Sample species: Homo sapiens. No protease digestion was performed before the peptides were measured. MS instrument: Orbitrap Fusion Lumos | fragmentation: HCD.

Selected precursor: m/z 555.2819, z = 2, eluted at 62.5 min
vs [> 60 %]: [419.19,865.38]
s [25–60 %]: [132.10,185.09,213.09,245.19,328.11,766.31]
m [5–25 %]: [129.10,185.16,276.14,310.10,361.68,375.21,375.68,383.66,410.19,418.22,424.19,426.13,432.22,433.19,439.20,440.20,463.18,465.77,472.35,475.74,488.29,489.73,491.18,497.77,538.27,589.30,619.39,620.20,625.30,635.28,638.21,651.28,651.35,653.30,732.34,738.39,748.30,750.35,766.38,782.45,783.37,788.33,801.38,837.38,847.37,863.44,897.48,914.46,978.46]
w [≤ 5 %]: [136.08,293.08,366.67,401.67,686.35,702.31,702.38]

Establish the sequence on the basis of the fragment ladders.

Converting the precursor at m/z 555.2819 (2+) to neutral mass gives 1108.549 Da.

y ladder from the C-terminus, baseline water + proton = 19.018:
y1 132.10: +113.08 = L/I
y2 245.19: +113.09 = L/I
y4 472.35: +227.16 = maybe K + V; order not shown
y5 619.39: +147.04 = M(+15.99)
y6 782.45: +163.06 = Y
y7 897.48: +115.03 = D
Beyond the last y ion, up to the whole peptide (MH+): 212.08 = maybe D + P; order not shown

b series, N-terminal residue first, counted from a proton (1.007):
b2 213.09: +212.08 = maybe D + P; order not shown
b3 328.11: +115.02 = D
b4 491.18: +163.07 = Y
b5 638.21: +147.03 = M(+15.99)
b6 766.31: +128.10 = K
b7 865.38: +99.07 = V
b8 978.46: +113.08 = L/I
The gap from the last b ion to the whole peptide (MH+, less water) is 113.09, which corresponds to L/I

Combined: [gap 212.08]DYM(ox)KVLL. These steps give only the mass of each gap. Mass does not tell L from I, so L stands for either.

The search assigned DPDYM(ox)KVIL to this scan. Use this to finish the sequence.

DP weighs 212.080, for the gap of 212.08.
Calculated mass 1108.547 Da; observed 1108.549 Da.

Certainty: 0.99
Ions assigned: 132.10: y1 | 136.08: Y immonium | 185.09: a2 | 213.09: b2 | 245.19: y2 | 276.14: int M(ox)K | 310.10: b3-18 | 328.11: b3 | 375.21: int M(ox)KV | 383.66: b6^2 | 424.19: b7-18^2 | 426.13: int DYM(ox) | 433.19: b7^2 | 439.20: int YM(ox)K | 463.18: a4 | 465.77: y8-64^2 | 472.35: y4 | 488.29: int M(ox)KVI | 489.73: b8^2 | 491.18: b4 | 497.77: y8^2 | 538.27: int YM(ox)KV | 619.39: y5 | 620.20: b5-18 | 638.21: b5 | 651.28: int PDYM(ox)K | 702.31: b6-64 | 748.30: b6-18 | 750.35: int PDYM(ox)KV | 766.31: b6 | 782.45: y6 | 801.38: b7-64 | 837.38: a7 | 847.37: b7-18 | 865.38: b7 | 897.48: y7 | 914.46: b8-64 | 978.46: b8